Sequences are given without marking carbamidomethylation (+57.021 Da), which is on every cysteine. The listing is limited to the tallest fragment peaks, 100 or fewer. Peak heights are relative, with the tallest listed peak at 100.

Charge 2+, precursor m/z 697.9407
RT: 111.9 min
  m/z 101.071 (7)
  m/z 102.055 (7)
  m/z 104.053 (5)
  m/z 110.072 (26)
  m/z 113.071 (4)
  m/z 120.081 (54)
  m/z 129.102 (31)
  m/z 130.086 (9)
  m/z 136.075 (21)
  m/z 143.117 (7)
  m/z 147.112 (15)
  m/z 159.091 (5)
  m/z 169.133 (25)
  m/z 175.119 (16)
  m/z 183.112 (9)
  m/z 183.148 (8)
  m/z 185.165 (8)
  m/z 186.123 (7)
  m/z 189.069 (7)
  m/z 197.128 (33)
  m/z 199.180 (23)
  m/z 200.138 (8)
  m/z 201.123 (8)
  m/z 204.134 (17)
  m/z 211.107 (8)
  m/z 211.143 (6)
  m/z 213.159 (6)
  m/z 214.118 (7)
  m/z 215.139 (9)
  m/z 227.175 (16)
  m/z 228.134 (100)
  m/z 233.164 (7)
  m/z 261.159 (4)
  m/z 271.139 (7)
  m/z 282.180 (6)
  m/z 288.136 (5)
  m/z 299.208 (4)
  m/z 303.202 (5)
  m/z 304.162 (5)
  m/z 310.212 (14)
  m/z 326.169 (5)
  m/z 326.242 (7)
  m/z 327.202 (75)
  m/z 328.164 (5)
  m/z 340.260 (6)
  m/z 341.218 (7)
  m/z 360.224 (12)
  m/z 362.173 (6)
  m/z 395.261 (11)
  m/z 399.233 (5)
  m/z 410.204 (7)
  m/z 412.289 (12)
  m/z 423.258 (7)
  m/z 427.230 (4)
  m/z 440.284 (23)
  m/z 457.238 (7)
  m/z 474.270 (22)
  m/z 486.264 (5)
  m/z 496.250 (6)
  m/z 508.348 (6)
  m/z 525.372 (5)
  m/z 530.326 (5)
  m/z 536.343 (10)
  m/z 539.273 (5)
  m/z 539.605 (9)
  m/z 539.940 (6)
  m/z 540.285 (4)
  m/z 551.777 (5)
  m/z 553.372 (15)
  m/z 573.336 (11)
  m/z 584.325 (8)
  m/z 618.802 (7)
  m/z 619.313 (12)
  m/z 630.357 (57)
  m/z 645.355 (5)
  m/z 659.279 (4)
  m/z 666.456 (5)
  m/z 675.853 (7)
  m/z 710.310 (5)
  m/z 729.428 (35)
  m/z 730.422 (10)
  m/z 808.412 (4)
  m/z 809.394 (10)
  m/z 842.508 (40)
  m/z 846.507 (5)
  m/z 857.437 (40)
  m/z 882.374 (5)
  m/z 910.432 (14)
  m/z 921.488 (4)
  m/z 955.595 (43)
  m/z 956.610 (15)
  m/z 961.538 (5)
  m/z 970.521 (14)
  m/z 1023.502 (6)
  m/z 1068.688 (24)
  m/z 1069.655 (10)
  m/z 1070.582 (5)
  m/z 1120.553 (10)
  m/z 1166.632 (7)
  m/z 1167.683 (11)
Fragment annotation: {"y1 +K": 147.11, "y2 +G": 204.13, "y3 +V": 303.20, "y4 +G": 360.22, "y5 +N": 474.27, "y6 +V": 573.34, "y7 +G": 630.36, "y8 +V": 729.43, "y9 +L": 842.51, "y10 +L": 955.60, "y11 +I": 1068.69, "b2 +LN": 228.13, "b3 +V": 327.20, "b4 +I": 440.28, "b5 +L": 553.37, "b6 +L": 666.46, "y1-H2O": 129.10, "y1-NH3": 130.09, "y2-H2O": 186.12, "y5-NH3": 457.24, "b2-NH3": 211.11, "b4-NH3": 423.26, "b5-NH3": 536.34, "a2": 200.14, "a3": 299.21, "a4": 412.29, "a5": 525.37, "internal-VI-CO": 185.17, "internal-IL-CO": 199.18, "internal-VI": 213.16, "internal-NV": 214.12, "internal-IL": 227.18, "internal-GVN": 271.14, "internal-VIL": 326.24, "internal-GVNG": 328.16, "internal-ILL": 340.26}
Top candidate: LNVILLVGVNGVGK [99%]
Calculated monoisotopic mass: 1393.8657 Da
Precursor mass error: +0.8 ppm
Matched intensity: 53%
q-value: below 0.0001
Protein's organism: Bacillus atrophaeus
Order not fixed by the main ion series: L1-N2

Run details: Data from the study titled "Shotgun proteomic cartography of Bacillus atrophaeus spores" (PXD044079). Source species: Bacillus atrophaeus ATCC 9372. Sample conditions: strain: ATCC 9372; material: spores; extract: SDS-PAGE single band, trypsin digest. Protein cleavage by trypsin. Spectra were acquired on Q Exactive HF.